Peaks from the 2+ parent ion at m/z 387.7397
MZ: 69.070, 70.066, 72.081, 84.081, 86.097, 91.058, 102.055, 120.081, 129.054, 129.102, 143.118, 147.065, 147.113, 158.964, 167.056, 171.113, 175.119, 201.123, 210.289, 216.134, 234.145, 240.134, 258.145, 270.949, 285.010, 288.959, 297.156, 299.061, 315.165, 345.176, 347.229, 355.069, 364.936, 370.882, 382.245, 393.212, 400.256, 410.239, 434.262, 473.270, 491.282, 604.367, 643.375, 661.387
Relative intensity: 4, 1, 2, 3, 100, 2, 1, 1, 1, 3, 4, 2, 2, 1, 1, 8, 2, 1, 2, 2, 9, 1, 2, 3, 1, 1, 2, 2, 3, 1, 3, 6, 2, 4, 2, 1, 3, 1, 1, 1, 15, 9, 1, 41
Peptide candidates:
1) IGLGSISK | 99%
Formula: C34H63N9O11; Monoisotopic mass: 773.4647 Da; Precursor mass error: +0.2 ppm; Backbone bonds with an ion: 7 of 7; Organism: Nitrososphaera viennensis; Precursor neutral mass: 773.465 Da
Fragment assignments:
- y(1), 147.113
- y(2), 234.145
- y(3), 347.229
- y(4), 434.262
- y(5), 491.282
- y(6), 604.367
- y(7), 661.387
- b(2), 171.113
- y(1)-18, 129.102
- y(2)-18, 216.134
- y(5)-18, 473.270
- y(7)-18, 643.375
- b(5)-18, 410.239
- a(2), 143.118
- int(SI), 201.123
- int(LGS-18), 240.134
- int(LGS), 258.145
- int(GLGS), 315.165
- int(GSIS), 345.176
- imm K-17, 84.081
- imm L/I, 86.097

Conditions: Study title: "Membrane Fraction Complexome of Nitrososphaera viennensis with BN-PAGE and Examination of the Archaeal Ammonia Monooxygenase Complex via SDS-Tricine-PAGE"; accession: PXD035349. The sample comes from Nitrososphaera viennensis EN76. The sample: strain: EN76; material: membrane fraction; medium: freshwater medium with ammonium chloride and pyruvate; setting: continuous bioreactor culture; extract: n-dodecyl-beta-D-maltoside solubilised membrane proteins, gel bands. Enzymatic digestion was performed using trypsin. The measurements were made on Q Exactive HF. Fragment peaks have been charge-reduced to 1+ wherever their charge could be determined.